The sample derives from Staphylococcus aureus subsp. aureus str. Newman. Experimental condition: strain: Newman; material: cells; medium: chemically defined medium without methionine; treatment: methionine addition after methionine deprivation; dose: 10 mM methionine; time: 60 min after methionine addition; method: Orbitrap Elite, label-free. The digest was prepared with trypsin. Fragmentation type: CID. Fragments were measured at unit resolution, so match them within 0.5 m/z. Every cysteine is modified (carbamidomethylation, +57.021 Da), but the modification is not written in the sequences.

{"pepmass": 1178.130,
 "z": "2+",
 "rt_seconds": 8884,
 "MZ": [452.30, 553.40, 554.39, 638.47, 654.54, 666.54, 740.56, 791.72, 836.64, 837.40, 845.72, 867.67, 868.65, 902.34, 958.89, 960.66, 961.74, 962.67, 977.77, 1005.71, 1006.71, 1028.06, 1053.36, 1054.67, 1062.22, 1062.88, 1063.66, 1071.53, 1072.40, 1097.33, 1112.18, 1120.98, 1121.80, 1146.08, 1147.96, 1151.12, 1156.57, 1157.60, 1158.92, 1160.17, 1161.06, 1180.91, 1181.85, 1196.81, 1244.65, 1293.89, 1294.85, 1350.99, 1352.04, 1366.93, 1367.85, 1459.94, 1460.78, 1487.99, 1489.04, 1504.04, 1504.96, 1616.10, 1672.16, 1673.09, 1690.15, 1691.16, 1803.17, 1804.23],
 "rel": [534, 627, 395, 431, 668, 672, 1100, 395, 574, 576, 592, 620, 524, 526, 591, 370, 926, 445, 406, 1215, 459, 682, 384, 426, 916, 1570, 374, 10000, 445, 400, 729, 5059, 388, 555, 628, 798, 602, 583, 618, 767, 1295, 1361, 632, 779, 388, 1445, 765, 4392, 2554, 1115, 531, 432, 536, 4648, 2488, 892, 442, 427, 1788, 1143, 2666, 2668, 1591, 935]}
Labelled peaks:
740.56  y6
1180.91  y10
1293.89  y11
1350.99  y12
1487.99  y13
1690.15  y14
845.72  y14^2+
1803.17  y15
902.34  y15^2+
958.89  y16^2+
1071.53  y18^2+
1120.98  y19^2+
553.40  b5
666.54  b6
868.65  b7
1005.71  b8
1616.10  b14
836.64  y14-H2O^2+
1062.22  y18-H2O^2+
1158.92  b10-NH3
977.77  a8
1006.71  b8 isotope
1181.85  y10 isotope
1294.85  y11 isotope
1352.04  y12 isotope
1489.04  y13 isotope
1691.16  y14 isotope
1804.23  y15 isotope
Suggested sequence: DVPQIIW[Oxidation]HGLPLTEAFLFSR [90%]
Modified residues: oxidation on W7; Intensity explained: 68%; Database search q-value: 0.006; Protein: Pyruvate dehydrogenase E1 component subunit alpha (pdhA, P60089); Precursor neutral mass: 2354.245 Da; Order not shown by the fragments: P3-Q4, P11-E14, A15-R20